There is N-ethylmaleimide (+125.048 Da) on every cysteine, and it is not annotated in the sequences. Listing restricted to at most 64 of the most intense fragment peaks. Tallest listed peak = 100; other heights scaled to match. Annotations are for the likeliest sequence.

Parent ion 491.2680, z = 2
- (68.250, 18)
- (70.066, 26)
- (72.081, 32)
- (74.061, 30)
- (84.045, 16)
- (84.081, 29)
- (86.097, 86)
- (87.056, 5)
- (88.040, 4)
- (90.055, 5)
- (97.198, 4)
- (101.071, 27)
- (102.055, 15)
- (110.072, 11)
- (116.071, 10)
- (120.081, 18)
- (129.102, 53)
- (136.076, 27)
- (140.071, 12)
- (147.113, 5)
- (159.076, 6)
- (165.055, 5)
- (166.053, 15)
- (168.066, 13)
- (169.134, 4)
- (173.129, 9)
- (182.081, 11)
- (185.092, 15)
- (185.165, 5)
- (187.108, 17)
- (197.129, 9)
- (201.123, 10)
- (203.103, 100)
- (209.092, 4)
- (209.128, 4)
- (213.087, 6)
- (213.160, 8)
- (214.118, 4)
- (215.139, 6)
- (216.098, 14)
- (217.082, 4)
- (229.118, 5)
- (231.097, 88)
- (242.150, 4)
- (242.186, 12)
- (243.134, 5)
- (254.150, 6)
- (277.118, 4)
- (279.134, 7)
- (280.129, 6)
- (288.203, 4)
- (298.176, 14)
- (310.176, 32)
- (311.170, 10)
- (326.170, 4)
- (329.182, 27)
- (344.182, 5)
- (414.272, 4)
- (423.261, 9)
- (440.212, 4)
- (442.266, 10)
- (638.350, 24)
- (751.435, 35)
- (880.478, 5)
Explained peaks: 182.081 y_1 +Y; 310.176 y_2 +K; 423.261 y_3 +I; 638.350 y_5 +SQ; 751.435 y_6 +L; 880.478 y_7 +E; 231.097 b_2 +TE; 344.182 b_3 +L; 213.087 b_2-H2O; 326.170 b_3-H2O; 74.061 a_1; 203.103 a_2; 173.129 int LS-CO; 201.123 int LS; 215.139 int EL-CO; 216.098 int SQ; 242.150 int QI; 242.186 int IK; 243.134 int EL; 311.170 int LSQ-H2O; 329.182 int LSQ; 442.266 int LSQI; 84.045 immonium E-H2O; 84.081 immonium K-NH3; 86.097 immonium L/I; 101.071 immonium Q; 102.055 immonium E; 136.076 immonium Y
Best hit: TELSQIKY
Probability correct: 0.99
PTMs: none; Molecular formula: C44H72N10O15; Monoisotopic mass: 980.5179 Da; Mass error: +3.6 ppm; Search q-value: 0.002; Observed mass: 980.521 Da; Cleavage: one end was not made by the enzyme; Order not fixed by the main ion series: S4-Q5

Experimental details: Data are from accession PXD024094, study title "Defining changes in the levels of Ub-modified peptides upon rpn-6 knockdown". The material is from Caenorhabditis elegans. Conditions of this sample: material: whole worms; genotype: wild type; time: day 5 of adulthood; extract: diGly (K-ε-GG) peptide enrichment; treatment: vector RNAi (control). Protease for the digest: trypsin. Instrument used: Q Exactive HF. Fragmentation used: HCD.